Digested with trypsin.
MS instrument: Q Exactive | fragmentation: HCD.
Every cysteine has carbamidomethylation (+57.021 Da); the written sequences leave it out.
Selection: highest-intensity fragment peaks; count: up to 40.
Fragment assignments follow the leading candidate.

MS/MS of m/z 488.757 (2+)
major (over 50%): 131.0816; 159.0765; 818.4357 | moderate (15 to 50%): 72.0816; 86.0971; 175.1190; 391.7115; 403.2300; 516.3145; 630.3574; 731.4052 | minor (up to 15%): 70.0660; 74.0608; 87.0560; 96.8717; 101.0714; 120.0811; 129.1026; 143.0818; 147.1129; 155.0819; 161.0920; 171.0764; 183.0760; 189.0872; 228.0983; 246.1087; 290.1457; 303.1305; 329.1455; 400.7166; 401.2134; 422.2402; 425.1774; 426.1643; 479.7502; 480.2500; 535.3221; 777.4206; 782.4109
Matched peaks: 175.1190 is y1, 290.1457 is y2, 403.2300 is y3, 516.3145 is y4, 630.3574 is y5, 731.4052 is y6, 818.4357 is y7, 159.0765 is b2, 246.1087 is b3, 400.7166 is y7-H2O(2+), 401.2134 is y7-NH3(2+), 228.0983 is b3-H2O, 329.1455 is b4-H2O, 131.0816 is a2, 479.7502 is precursor-H2O(2+), 161.0920 is int. ST-CO, 171.0764 is int. ST-H2O, 189.0872 is int. ST, 303.1305 is int. STN, 74.0608 is immonium T, 86.0971 is immonium L/I, 87.0560 is immonium N
Assignment: SASTNILDR 0.99
Molecular formula: C39H69N13O16; Monoisotopic mass: 975.4985 Da; Matched intensity: 78%; Backbone bonds with an ion: 7 of 8; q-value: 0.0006; Measured neutral mass: 975.499 Da; Residues whose order the peaks leave open: S1-A2